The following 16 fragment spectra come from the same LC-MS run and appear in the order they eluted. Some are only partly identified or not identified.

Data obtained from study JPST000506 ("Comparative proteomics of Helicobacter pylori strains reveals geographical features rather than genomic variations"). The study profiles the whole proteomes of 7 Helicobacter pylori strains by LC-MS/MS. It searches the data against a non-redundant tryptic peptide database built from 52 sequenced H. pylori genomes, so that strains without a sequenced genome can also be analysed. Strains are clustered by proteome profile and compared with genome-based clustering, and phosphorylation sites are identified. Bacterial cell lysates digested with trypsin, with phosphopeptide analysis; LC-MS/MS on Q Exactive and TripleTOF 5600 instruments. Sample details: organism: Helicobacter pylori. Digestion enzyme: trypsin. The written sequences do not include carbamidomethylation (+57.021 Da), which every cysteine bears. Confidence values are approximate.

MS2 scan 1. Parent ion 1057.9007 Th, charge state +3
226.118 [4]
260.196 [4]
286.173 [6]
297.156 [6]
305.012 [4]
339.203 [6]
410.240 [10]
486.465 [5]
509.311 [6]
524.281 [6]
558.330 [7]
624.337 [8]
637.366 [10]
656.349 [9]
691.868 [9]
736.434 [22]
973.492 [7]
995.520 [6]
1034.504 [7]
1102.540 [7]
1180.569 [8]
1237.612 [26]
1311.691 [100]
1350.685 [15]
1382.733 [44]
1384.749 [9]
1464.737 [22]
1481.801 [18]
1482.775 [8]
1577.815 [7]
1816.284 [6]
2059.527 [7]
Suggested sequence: NIPQALVDQLEEGGILVAPIQENNEQVIK (confidence 0.90)
Measured neutral mass: 3170.680 Da
Ion assignments:
1311.69: y11
1382.73: y12
1464.74: b14
736.43: b7
1481.80: y13
1350.69: b12
637.37: b6
410.24: internal IPQA
656.35: y11 2+
691.87: y12 2+
624.34: internal PQALVD
973.49: y8
1577.82: b15
339.20: internal IPQ
509.31: internal PQALV
524.28: b5
297.16: internal PQA
260.20: y2
226.12: internal PQ

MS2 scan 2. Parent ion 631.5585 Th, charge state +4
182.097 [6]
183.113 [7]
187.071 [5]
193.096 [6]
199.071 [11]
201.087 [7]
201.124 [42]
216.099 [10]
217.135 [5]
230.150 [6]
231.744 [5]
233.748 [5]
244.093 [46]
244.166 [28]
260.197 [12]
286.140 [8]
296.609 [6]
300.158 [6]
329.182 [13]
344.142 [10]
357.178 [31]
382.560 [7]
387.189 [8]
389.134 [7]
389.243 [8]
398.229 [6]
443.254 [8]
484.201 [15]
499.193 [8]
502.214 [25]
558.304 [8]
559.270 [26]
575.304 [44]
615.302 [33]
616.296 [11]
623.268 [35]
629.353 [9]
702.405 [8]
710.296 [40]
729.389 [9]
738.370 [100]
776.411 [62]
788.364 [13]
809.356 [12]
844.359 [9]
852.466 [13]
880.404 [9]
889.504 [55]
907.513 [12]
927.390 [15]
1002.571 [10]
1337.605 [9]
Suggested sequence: LGDTDLIAEVEHDYTIYGEELK (confidence 0.90)
Measured neutral mass: 2522.205 Da
Ion assignments:
738.37: y6
575.30: y5
615.30: b6
502.21: b5
484.20: b5-H2O
260.20: y2
286.14: b3
443.25: internal TDLI
389.24: y3
387.19: b4
389.13: internal GDTD
300.16: internal AEV

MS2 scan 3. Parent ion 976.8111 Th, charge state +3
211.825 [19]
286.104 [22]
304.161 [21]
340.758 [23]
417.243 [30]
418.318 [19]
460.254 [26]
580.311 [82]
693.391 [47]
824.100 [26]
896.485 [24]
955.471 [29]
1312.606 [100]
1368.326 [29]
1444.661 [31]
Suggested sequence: LPSNLLFENATSDTINQDMMLYIER (confidence 0.90)
Measured neutral mass: 2927.411 Da
Ion assignments:
1312.61: y10
580.31: y4
693.39: y5
417.24: y3
955.47: y7
896.49: b8-H2O
304.16: y2

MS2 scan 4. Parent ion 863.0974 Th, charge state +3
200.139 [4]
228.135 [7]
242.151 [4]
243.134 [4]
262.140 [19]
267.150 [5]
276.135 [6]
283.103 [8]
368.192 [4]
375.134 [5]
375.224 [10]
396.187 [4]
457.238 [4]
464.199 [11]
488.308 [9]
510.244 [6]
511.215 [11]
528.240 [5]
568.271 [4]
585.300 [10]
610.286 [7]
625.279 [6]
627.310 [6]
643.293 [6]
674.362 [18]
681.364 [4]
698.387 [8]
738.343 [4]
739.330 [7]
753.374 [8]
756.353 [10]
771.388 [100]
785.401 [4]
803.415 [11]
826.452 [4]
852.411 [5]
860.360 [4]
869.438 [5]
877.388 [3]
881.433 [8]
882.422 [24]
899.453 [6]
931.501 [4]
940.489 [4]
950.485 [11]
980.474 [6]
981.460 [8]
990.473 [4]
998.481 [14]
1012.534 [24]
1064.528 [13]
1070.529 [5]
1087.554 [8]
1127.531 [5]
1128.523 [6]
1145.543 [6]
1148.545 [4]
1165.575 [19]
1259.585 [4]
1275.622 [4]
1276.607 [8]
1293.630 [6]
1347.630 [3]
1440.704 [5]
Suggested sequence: INTQQIQNFMENIIQPPISDDK selected as M+1 (confidence 0.70); alternatively INTQQIQDFMENIIQPPISDDK (confidence 0.20)
Different peptides fit this precursor.
Measured neutral mass: 2586.270 Da (M+1 peak)
Ion assignments, assuming the first:
771.39: y7
1012.53: y9
882.42: y8-NH3
262.14: y2
464.20: y4
585.30: b5
698.39: b6
753.37: y7-H2O
881.43: y8-H2O
1087.55: b9
228.14: b2
899.45: y8
375.13: internal MEN
1070.53: b9-NH3
940.49: b8
826.45: b7
681.36: b6-NH3
568.27: b5-NH3
242.15: internal QI
457.24: b4
200.14: a2
1347.63: b11
Another precursor seems to contribute: QGNLDVELEFFQTNFEGEIIDK (3+, m/z 862.42): y3 375.22, y4 488.31, b5 528.24, b6 627.31, b7 756.35, y7 803.42, b8 869.44, y8 950.49, b9 998.48, y9 1064.53, b10 1145.54, y10 1165.58, y11 1293.63, y12 1440.70

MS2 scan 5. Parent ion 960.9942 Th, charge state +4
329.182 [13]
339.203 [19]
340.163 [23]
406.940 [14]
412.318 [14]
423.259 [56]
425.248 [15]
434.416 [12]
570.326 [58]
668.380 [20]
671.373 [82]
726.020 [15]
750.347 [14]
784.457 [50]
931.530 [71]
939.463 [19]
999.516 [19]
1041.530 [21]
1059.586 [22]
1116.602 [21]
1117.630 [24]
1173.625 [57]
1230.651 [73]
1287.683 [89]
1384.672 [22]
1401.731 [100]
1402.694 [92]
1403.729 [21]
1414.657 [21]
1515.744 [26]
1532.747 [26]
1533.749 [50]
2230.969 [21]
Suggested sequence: TLNPQIAQVFISHEQGSFTPIMNGGGGQFITFYIK (confidence 0.90)
Measured neutral mass: 3839.948 Da
Ion assignments:
1401.73: y13
1287.68: y12
671.37: y5
1230.65: y11
931.53: y7
570.33: y4
1173.63: y10
423.26: y3
784.46: y6
1515.74: y14-NH3
1532.75: y14
340.16: internal NPQ
1059.59: y8
1384.67: y13-NH3
1041.53: b19-NH3 2+
1116.60: y9
999.52: b18 2+
339.20: internal PQI
329.18: b3

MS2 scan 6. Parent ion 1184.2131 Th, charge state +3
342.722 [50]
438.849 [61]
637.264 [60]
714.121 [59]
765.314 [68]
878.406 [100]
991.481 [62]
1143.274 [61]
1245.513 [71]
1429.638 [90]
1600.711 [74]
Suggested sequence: DNETFHLMEQLATQGAEANISMQLIQM(ox)EGER (confidence 0.60); alternatively other (confidence 0.40)
Measured neutral mass: 3549.617 Da
Ion assignments:
878.41: y7
1429.64: b12
1245.51: b10
765.31: y6
991.48: y8
637.26: y5

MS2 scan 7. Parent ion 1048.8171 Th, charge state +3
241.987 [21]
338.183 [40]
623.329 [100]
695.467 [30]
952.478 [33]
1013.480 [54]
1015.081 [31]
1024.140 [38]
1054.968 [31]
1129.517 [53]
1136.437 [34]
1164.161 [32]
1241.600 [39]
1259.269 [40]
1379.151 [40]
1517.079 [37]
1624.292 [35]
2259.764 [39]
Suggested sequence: SPNSFGFVSPHDIGQM(ox)WIDQFDWVYR (confidence 0.60); alternatively other (confidence 0.40)
Measured neutral mass: 3143.429 Da
Ion assignments:
623.33: y4
1013.48: y7
338.18: y2
1241.60: y9

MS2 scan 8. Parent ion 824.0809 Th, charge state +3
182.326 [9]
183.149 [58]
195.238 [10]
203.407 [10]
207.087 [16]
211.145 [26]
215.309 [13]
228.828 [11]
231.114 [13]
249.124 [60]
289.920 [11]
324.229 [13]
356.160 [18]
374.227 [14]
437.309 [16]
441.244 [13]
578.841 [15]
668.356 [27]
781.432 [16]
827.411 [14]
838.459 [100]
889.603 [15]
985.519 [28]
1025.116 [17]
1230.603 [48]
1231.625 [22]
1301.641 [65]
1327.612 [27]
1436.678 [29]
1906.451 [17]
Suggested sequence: EFPLILSSEHANM(ox)FGIFQAFR (confidence 0.55); alternatively other (confidence 0.45)
Measured neutral mass: 2469.221 Da
Ion assignments:
838.46: y7
249.12: a2
985.52: y8
668.36: y5
356.16: b3-H2O
781.43: y6
437.31: internal PLIL
324.23: internal PLI

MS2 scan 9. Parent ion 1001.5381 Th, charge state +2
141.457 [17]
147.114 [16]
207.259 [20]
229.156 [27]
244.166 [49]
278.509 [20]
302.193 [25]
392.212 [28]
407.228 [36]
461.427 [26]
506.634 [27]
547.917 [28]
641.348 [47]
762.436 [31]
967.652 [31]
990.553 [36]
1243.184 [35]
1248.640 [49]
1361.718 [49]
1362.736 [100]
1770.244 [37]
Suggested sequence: GVLEEILEEEVIIEYPK (confidence 0.90)
Measured neutral mass: 2001.062 Da
Ion assignments:
244.17: y2
1248.64: y10
1361.72: y11
641.35: b6
407.23: y3
990.55: y8
762.44: y6
147.11: y1

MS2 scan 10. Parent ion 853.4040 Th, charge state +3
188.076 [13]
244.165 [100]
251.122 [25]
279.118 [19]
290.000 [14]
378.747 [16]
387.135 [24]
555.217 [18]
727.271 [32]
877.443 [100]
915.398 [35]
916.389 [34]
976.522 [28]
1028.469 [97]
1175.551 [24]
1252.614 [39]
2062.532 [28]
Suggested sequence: EM(ox)QPNEVAIFMFEVGDFSNIPK (confidence 0.90)
Measured neutral mass: 2557.190 Da
Ion assignments:
244.17: y2
877.44: y8
1028.47: b9
1252.61: y11
915.40: b8
727.27: b6-H2O
976.52: y9
251.12: internal FM-CO
387.14: b3-H2O
1175.55: b10
279.12: internal FM

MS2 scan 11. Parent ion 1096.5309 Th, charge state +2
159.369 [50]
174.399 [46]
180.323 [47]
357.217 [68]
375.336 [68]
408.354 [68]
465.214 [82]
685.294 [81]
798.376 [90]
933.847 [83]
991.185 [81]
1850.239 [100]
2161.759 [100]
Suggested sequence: SVLGLWNSM(ox)GYAVICGGYTK (confidence 0.60); alternatively other (confidence 0.40)
Measured neutral mass: 2191.047 Da
Ion assignments:
798.38: y7
685.29: y6
357.22: b4

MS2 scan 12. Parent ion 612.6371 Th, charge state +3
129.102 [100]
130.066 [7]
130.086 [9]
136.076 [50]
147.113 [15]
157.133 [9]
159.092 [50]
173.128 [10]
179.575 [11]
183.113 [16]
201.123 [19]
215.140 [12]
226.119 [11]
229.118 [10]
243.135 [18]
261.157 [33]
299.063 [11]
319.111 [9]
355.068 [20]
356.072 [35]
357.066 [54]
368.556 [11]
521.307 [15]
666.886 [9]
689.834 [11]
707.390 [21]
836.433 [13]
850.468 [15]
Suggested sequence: EVLESWANAEWFLNK (confidence 0.90)
Measured neutral mass: 1834.889 Da
Ion assignments:
129.10: y1-H2O
159.09: immonium W
261.16: y2
707.39: y5
201.12: a2
521.31: y4
147.11: y1
836.43: y6
229.12: b2
130.09: y1-NH3

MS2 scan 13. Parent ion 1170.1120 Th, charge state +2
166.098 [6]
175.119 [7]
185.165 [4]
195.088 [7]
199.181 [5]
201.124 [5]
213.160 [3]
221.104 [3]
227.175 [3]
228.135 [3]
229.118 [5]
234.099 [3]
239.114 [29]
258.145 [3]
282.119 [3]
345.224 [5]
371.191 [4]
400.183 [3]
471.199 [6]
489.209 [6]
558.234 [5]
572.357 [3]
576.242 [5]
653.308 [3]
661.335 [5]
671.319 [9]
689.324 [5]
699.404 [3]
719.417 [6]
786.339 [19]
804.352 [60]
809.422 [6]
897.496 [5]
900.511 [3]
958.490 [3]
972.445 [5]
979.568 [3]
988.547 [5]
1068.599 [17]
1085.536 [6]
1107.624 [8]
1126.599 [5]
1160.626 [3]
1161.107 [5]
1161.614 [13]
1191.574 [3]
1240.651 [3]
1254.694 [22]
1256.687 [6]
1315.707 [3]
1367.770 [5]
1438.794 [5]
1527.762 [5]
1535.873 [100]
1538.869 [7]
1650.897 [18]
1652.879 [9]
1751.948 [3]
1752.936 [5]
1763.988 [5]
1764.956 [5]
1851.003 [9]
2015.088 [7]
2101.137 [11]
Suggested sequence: HTSYSLDPAIFQFLFNLGIR (confidence 0.99)
Measured neutral mass: 2338.209 Da
Ion assignments:
1535.87: y13
804.35: b7
239.11: b2
1254.69: y10
786.34: b7-H2O
1650.90: y14
1161.61: p-NH3 2+
2101.14: y18
1851.00: y16
671.32: b6-H2O
1107.62: y9
175.12: y1
1085.54: b10
471.20: b4-H2O
489.21: b4
719.42: y6
661.34: a6
558.23: b5-H2O
689.32: b6
1367.77: y11
201.12: internal SL
972.45: b9
1763.99: y15
576.24: b5
1161.11: p-H2O 2+
1438.79: y12
229.12: internal LD
345.22: y3
572.36: y5
979.57: y8
228.14: internal NL
221.10: b2-H2O

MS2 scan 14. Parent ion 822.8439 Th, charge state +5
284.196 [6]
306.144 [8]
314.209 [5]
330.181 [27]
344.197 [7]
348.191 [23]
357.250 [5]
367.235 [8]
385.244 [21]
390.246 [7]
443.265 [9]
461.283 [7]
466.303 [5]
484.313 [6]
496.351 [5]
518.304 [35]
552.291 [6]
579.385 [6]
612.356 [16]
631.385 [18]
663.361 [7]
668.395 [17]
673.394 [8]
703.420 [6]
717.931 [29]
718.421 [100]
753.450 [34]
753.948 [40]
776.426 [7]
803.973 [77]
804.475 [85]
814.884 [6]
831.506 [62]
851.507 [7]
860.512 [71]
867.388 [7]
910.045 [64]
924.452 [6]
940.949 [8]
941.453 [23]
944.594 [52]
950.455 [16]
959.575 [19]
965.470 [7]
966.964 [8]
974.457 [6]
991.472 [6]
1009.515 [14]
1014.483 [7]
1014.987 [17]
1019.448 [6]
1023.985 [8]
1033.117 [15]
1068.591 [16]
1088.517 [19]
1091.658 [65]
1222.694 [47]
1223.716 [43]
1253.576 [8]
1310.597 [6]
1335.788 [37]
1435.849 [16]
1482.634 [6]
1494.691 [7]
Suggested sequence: VFTIANFFSSNHDFITGFFVVLTAVLMFLISLGASRK (confidence 0.99)
Measured neutral mass: 4109.183 Da
Ion assignments:
718.42: y7
804.48: y15 2+ M+1
803.97: y15 2+
860.51: y16 2+
1091.66: y10
910.05: y17 2+
831.51: y8
944.59: y9
1222.69: y11
753.95: y14 2+ M+1
1335.79: y12
518.30: y5
753.45: y14 2+
717.93: y13 2+
330.18: b3-H2O
348.19: b3
941.45: b17-NH3 2+
385.24: internal VLTA
1088.52: b19-NH3 2+
959.58: y18 2+
631.39: y6
1014.99: b18-NH3 2+
668.40: y12 2+
1033.12: y19 2+
1009.52: b9-H2O
443.27: b4-H2O
940.95: b17-H2O 2+
306.14: internal TGF
1014.48: b18-H2O 2+
851.51: y16-H2O 2+
390.25: y3
461.28: b4
284.20: internal AVL
314.21: internal VLT

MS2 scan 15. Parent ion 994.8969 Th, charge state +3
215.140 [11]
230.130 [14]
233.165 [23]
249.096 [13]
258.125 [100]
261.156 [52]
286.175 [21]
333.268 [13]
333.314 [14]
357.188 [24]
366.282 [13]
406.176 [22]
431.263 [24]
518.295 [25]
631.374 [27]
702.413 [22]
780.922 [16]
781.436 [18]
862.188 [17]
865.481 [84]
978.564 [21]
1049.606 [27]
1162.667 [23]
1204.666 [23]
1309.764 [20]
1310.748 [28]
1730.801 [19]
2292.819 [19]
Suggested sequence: WAVPYADFLSLLLALFIALYAISAVNK (confidence 0.90)
Measured neutral mass: 2981.669 Da
Ion assignments:
258.13: b2
865.48: y8
261.16: y2
631.37: y6
1049.61: y10
518.30: y5
431.26: y4
357.19: b3
1162.67: y11
702.41: y7
978.56: y9
1309.76: y12
230.13: a2

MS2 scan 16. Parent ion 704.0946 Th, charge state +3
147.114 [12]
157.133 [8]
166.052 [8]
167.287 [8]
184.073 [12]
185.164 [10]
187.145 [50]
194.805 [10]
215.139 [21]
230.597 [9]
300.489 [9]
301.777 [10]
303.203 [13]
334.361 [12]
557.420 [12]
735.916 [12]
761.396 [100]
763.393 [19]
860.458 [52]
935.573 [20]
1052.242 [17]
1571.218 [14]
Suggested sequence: TLVVQIISVLAIVGGCALGVK (confidence 0.85); alternatively other (confidence 0.15)
Measured neutral mass: 2109.262 Da
Ion assignments:
761.40: y8
860.46: y9
187.15: a2
215.14: b2
303.20: y3
147.11: y1